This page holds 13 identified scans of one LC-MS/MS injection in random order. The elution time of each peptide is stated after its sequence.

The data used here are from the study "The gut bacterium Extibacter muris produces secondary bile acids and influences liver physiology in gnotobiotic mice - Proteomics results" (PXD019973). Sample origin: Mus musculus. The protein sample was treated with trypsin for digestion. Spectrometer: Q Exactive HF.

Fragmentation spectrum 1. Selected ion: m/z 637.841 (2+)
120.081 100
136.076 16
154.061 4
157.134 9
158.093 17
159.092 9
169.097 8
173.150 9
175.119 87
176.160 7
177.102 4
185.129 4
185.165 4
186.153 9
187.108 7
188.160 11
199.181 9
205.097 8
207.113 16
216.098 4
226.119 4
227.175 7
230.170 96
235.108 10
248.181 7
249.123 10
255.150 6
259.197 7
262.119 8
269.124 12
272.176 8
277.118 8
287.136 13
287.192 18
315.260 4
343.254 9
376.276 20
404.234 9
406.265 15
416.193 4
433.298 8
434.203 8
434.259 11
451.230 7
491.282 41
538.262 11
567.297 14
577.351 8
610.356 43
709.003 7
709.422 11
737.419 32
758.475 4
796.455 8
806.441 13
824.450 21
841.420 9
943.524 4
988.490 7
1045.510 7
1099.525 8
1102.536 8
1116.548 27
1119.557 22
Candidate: [+229.1629]-GFGFVSFER [99%]
Explained peaks:
ion	m/z
immonium F	120.081
y1-17	158.093
int. VS-18	169.097
y1	175.119
int. FG-28	177.102
int. VS	187.108
int. FG	205.097
int. SF-28	207.113
intact tag	230.170
int. SF	235.108
int. FE-28	249.123
a1	259.197
int. FE	277.118
y2-17	287.136
b1	287.192
a2	406.265
y3-17	434.203
b2	434.259
y3	451.230
b3	491.282
y4	538.262
a5	709.422
b5	737.419
a6	796.455
b6-18	806.441
b6	824.450
y7	841.420
y8	988.490
Elution time: 82.5 minutes

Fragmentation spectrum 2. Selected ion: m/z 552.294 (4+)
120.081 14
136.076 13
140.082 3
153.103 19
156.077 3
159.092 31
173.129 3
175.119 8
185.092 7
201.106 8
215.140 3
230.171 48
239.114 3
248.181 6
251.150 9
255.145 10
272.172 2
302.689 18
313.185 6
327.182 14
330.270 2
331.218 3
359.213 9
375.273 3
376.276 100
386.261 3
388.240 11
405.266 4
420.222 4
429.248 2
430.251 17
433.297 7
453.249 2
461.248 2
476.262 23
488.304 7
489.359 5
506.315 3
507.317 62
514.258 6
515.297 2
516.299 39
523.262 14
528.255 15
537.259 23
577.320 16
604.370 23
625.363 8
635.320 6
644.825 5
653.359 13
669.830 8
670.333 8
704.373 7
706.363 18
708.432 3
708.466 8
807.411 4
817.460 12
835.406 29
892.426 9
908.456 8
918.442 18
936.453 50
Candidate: [+229.1629]-EAFEETHLTSLDPMK[+229.1629] [99%]
Explained peaks:
ion	m/z
immonium F	120.081
int. LT	215.140
intact tag	230.171
int. TH	239.114
int. HL	251.150
y3^2	302.689
a1	331.218
b1	359.213
y1	376.276
b2	430.251
int. THLT	453.249
y2	507.317
b7-18^2	528.255
b7^2	537.259
b3	577.320
y3	604.370
b9-18^2	635.320
b4	706.363
a5	807.411
b5	835.406
a6	908.456
b6-18	918.442
b6	936.453
Elution time: 76.6 minutes

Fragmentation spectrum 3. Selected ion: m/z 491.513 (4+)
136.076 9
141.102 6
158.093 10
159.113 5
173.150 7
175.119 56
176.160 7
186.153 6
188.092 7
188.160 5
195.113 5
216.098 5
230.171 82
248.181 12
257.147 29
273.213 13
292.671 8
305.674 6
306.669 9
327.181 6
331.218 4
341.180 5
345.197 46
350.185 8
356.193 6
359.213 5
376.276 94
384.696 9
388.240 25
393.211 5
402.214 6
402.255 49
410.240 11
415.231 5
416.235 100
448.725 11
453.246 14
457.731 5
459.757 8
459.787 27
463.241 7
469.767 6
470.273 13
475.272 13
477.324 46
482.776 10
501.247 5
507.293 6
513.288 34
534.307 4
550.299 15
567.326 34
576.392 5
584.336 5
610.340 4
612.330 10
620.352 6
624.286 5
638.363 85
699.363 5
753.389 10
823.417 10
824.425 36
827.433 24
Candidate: [+229.1629]-ASSHSSQSQGGGSVTK[+229.1629] [99%]
Explained peaks:
ion	m/z
intact tag	230.171
a1	273.213
b4^2	306.669
b5-18^2	341.180
b5^2	350.185
y1	376.276
b6-18^2	384.696
b2	388.240
b7-18^2	448.725
b7^2	457.731
b3	475.272
y2	477.324
b8^2	501.247
y3	576.392
a4	584.336
b4	612.330
b5	699.363
Elution time: 22.4 minutes

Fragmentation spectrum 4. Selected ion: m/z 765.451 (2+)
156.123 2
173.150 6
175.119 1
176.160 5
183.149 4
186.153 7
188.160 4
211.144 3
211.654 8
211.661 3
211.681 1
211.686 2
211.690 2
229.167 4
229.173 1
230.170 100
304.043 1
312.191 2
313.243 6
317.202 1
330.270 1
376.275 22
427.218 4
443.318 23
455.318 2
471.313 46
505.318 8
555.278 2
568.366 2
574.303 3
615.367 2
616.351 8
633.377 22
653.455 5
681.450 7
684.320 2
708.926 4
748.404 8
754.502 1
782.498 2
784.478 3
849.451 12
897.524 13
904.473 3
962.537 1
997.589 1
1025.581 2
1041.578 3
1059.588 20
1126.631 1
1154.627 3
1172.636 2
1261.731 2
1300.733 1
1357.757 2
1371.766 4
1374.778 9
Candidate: [+42.0106]-AK[+229.1629]PLTDQEK[+229.1629] [99%]
Explained peaks:
ion	m/z
int. PL-28	183.149
int. PL	211.144
intact tag	230.170
int. PLT	312.191
y1	376.275
int. PLTD	427.218
a2	443.318
int. K[+229.1629]P	455.318
b2	471.313
y2	505.318
int. PLTDQ	555.278
b3	568.366
y3-18	615.367
y3-17	616.351
y3	633.377
a4	653.455
b4	681.450
int. PLTDQE	684.320
y8^2	708.926
y4	748.404
a5	754.502
b5	782.498
y5	849.451
b6	897.524
y6	962.537
a7	997.589
b7	1025.581
y7-18	1041.578
y7	1059.588
a8	1126.631
b8	1154.627
Elution time: 48.1 minutes

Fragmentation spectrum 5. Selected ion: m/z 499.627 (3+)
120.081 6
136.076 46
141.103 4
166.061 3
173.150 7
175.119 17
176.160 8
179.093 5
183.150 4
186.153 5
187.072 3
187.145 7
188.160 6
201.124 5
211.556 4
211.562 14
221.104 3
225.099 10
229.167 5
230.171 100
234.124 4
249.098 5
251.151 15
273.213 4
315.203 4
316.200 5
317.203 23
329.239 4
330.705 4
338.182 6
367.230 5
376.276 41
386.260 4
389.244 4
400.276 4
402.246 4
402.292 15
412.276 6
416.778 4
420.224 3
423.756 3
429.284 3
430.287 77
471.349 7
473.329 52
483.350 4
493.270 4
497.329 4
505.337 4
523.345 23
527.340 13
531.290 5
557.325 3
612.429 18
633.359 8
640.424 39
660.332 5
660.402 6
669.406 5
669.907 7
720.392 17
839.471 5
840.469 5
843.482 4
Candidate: [+229.1629]-SIPIHSC[+57.0215]PK[+229.1629] [99%]
Explained peaks:
ion	m/z
int. HS	225.099
intact tag	230.171
int. IH	251.151
b1	317.203
int. IHS	338.182
y1	376.276
b5^2	389.244
a2	402.292
b2-18	412.276
y5-18^2	420.224
b6-18^2	423.756
b2	430.287
y2	473.329
b3	527.340
a4	612.429
y3	633.359
b4	640.424
y4	720.392
Elution time: 43.0 minutes

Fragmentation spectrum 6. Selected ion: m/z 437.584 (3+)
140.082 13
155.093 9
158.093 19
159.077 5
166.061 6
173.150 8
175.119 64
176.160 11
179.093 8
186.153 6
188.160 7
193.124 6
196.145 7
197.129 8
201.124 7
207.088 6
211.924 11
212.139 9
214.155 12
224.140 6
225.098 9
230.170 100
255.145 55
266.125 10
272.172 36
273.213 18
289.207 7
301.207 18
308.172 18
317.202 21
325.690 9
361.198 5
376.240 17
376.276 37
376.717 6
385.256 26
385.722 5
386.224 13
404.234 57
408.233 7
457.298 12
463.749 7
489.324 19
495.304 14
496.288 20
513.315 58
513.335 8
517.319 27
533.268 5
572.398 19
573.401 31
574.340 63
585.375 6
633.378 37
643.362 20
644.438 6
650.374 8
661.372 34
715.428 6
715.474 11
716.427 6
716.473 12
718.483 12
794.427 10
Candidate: [+229.1629]-SSLGSHQLPR [99%]
Explained peaks:
ion	m/z
y1-17	158.093
y1	175.119
int. SL	201.124
int. SH-18	207.088
int. SH	225.098
intact tag	230.170
y2-17	255.145
int. HQ	266.125
y2	272.172
a1	289.207
b1	317.202
y5^2	325.690
a2	376.240
y3	385.256
b2-18	386.224
b2	404.234
b7^2	463.749
a3	489.324
y4-18	495.304
y4-17	496.288
y4	513.315
b3	517.319
b4	574.340
a5	633.378
b5-18	643.362
y5	650.374
b5	661.372
y7	794.427
Elution time: 33.5 minutes

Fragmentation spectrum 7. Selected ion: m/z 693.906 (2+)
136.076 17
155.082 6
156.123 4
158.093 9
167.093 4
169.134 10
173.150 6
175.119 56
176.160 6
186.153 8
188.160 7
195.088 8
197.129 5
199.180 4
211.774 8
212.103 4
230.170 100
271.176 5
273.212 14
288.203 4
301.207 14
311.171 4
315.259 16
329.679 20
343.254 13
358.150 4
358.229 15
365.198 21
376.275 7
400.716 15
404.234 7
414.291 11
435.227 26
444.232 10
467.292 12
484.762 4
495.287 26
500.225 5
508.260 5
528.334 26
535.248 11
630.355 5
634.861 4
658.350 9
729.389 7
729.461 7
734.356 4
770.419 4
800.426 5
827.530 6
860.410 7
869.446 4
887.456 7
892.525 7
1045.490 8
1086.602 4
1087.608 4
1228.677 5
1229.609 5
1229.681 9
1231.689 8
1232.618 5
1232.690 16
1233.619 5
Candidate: [+229.1629]-AGHYAASVIIR [99%]
Explained peaks:
ion	m/z
immonium Y	136.076
y1-17	158.093
int. GH-28	167.093
y1	175.119
int. GH	195.088
intact tag	230.170
y2-17	271.176
a1	273.212
y2	288.203
b1	301.207
int. GHY	358.150
b2	358.229
b5^2	365.198
b6^2	400.716
b7-18^2	435.227
b7^2	444.232
a3	467.292
b8-18^2	484.762
b3	495.287
a4	630.355
b4	658.350
b5	729.389
y7	729.461
b6	800.426
b7-18	869.446
b7	887.456
y8	892.525
y10	1086.602
y10 13C	1087.608
Elution time: 47.5 minutes

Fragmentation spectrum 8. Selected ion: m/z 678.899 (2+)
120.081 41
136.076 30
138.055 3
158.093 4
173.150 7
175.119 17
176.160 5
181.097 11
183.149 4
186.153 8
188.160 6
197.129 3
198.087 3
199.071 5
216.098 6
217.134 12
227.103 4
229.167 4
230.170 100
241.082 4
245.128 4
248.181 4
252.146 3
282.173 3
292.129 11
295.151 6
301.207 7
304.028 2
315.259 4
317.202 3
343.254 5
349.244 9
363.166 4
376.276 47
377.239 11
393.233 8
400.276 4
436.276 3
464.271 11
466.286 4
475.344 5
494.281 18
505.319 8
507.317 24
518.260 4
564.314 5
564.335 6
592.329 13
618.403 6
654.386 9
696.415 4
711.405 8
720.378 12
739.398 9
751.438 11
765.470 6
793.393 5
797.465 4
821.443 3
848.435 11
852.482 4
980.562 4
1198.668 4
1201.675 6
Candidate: [+229.1629]-FSQFLEK[+229.1629] [99%]
Explained peaks:
ion	m/z
immonium F	120.081
intact tag	230.170
a1	349.244
int. SQF	363.166
y1	376.276
b1	377.239
a2	436.276
b2	464.271
y2	505.319
int. QFLE	518.260
a3	564.335
b3	592.329
y3	618.403
a4	711.405
b4	739.398
y4	765.470
b5	852.482
y6	980.562
Elution time: 80.2 minutes

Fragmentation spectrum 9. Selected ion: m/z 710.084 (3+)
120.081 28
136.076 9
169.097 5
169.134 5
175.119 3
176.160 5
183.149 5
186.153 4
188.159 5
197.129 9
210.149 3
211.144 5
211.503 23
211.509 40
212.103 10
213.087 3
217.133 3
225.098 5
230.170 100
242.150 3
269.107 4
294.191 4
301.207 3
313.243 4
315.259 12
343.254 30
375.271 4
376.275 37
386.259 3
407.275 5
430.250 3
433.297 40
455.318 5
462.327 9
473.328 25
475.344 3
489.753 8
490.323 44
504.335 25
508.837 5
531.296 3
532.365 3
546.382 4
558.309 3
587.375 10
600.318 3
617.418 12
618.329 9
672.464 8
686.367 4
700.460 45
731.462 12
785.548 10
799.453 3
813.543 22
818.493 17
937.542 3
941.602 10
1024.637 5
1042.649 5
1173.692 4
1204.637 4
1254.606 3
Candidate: [+229.1629]-LFPLIQTMHSNLAGK[+229.1629] [99%]
Explained peaks:
ion	m/z
immonium F	120.081
int. PL-28	183.149
int. PL	211.144
int. HS	225.098
intact tag	230.170
int. IQ	242.150
int. MH	269.107
a1	315.259
b1	343.254
y1	376.275
y2	433.297
a2	462.327
b2	490.323
y3	504.335
b3	587.375
y4	617.418
a4	672.464
b4	700.460
y5	731.462
a5	785.548
b5	813.543
y6	818.493
y7-18	937.542
b6	941.602
b7-18	1024.637
b7	1042.649
b8	1173.692
Elution time: 93.1 minutes

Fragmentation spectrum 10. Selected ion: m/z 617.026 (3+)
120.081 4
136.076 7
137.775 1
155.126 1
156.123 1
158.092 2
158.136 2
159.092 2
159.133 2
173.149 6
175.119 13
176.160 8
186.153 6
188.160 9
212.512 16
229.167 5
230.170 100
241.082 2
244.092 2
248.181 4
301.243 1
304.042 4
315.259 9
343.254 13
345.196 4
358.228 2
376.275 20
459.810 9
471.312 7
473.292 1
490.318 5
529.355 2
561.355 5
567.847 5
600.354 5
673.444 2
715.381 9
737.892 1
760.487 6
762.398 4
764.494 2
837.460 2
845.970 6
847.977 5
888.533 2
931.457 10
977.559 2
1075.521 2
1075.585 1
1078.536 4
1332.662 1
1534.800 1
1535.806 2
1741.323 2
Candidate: [+229.1629]-LQEDTDK[+229.1629]ANK[+229.1629] [99%]
Explained peaks:
ion	m/z
intact tag	230.170
a1	315.259
b1	343.254
y1	376.275
y4^2	459.810
b2	471.312
y2-17	473.292
y2	490.318
y3	561.355
y6^2	567.847
b3	600.354
b4	715.381
b6	931.457
Elution time: 43.3 minutes

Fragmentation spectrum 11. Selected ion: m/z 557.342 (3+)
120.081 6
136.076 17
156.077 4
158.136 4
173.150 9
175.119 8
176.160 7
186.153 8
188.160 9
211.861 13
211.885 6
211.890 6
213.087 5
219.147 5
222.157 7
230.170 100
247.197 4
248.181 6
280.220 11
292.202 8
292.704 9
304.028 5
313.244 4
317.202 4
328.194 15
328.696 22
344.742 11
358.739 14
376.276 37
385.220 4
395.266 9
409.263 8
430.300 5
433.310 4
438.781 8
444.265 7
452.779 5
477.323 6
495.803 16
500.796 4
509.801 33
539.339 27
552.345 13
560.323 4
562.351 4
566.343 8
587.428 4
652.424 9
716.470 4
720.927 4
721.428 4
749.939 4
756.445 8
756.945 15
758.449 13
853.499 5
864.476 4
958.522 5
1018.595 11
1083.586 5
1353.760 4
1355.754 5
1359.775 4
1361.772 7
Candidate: [+229.1629]-K[+229.1629]ETSNLYK[+229.1629] [99%]
Explained peaks:
ion	m/z
immonium Y	136.076
intact tag	230.170
b2^2	358.739
y1	376.276
b3^2	409.263
b4-17^2	444.265
b4^2	452.779
b5-18^2	500.796
b5^2	509.801
y2	539.339
b6^2	566.343
b1	587.428
y3	652.424
b2	716.470
y5	853.499
b5	1018.595
y7	1083.586
Elution time: 43.7 minutes

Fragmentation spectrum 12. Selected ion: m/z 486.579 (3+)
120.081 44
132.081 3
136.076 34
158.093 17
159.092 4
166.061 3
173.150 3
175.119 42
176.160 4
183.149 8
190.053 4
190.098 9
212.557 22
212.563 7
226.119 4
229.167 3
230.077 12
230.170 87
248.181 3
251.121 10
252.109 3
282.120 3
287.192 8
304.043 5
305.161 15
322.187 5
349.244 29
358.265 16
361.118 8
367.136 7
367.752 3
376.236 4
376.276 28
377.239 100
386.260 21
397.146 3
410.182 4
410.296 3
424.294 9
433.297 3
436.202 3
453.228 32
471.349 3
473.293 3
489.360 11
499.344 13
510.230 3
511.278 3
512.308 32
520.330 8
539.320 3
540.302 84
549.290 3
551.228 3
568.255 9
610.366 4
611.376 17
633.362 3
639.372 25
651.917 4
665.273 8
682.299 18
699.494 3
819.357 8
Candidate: [+229.1629]-FYVHNDMFR [99%]
Explained peaks:
ion	m/z
immonium F	120.081
immonium Y	136.076
y1-17	158.093
y1	175.119
int. ND	230.077
intact tag	230.170
int. HN	252.109
y2-17	305.161
y2	322.187
a1	349.244
int. NDM	361.118
int. HND	367.136
b1	377.239
y6^2	410.182
y3-17	436.202
y3	453.228
a2	512.308
b2	540.302
y4-17	551.228
y4	568.255
a3	611.376
b3	639.372
y5-17	665.273
y5	682.299
y6	819.357
Elution time: 65.0 minutes

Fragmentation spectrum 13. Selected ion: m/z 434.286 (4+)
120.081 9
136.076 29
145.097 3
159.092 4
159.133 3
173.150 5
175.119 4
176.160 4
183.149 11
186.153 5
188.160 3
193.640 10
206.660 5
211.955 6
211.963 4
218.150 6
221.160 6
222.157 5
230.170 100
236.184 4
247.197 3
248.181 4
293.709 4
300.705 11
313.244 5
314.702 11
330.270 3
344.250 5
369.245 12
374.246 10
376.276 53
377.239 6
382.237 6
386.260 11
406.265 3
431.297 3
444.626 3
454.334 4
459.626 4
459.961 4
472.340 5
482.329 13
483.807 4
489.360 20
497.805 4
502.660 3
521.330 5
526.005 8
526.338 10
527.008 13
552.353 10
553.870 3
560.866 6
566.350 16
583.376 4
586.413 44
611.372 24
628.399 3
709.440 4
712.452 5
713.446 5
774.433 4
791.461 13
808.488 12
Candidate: [+229.1629]-RLEYK[+229.1629]PIK[+229.1629] [99%]
Explained peaks:
ion	m/z
immonium Y	136.076
b1^2	193.640
intact tag	230.170
y3^2	293.709
b3^2	314.702
y1	376.276
y4^2	472.340
b2-17	482.329
y2	489.360
y5^2	553.870
b5-17^2	566.350
y3	586.413
b3-17	611.372
b3	628.399
b4-17	774.433
b4	791.461
Elution time: 48.3 minutes